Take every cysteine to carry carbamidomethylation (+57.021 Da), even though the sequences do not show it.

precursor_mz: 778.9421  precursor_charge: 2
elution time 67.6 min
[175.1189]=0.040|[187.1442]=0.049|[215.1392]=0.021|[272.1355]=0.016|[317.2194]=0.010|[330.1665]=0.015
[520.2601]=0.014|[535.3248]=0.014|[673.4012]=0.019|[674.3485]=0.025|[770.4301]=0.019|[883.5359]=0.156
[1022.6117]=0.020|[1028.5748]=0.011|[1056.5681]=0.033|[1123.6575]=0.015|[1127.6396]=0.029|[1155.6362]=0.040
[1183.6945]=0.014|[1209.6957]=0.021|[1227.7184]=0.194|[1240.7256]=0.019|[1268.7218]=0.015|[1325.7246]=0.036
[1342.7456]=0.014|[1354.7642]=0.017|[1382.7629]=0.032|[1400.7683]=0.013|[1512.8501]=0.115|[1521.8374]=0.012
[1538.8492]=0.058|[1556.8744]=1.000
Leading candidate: TLDSTRPITAVLNR
Probability correct: 99%
Modified residues: none
Explained intensity: 87%
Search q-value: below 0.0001
Protein match: Glycoside hydrolase family 2 catalytic domain-containing protein (g.39280, A0A1B6FBE6)
Location: 117-130
Precursor neutral mass: 1555.870 Da
Residues the ladder does not order: T1-L2, S4-R6, P7-I8, T9-A10
Explained peaks:
mz,ion
175.1189,y1
187.1442,a2
215.1392,b2
272.1355,y2-NH3
330.1665,b3
673.4012,y6
674.3485,b6
770.4301,parent-NH3^2
883.5359,y8
1022.6117,y9-NH3
1028.5748,a10
1056.5681,b10
1123.6575,y10-NH3
1127.6396,a11
1155.6362,b11
1227.7184,y11
1240.7256,a12
1268.7218,b12
1325.7246,y12-NH3
1342.7456,y12
1354.7642,a13
1382.7629,b13
1556.8744,parent

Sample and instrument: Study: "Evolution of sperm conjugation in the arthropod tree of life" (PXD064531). Recorded for this sample: organism: Cuerna striata; material: spermatostyles (pooled from several males); extract: SDS-PAGE gel slice, in-gel tryptic digest; fraction: gel slice 2. Digestion: trypsin. Measurements were performed with Orbitrap Fusion Lumos as the instrument.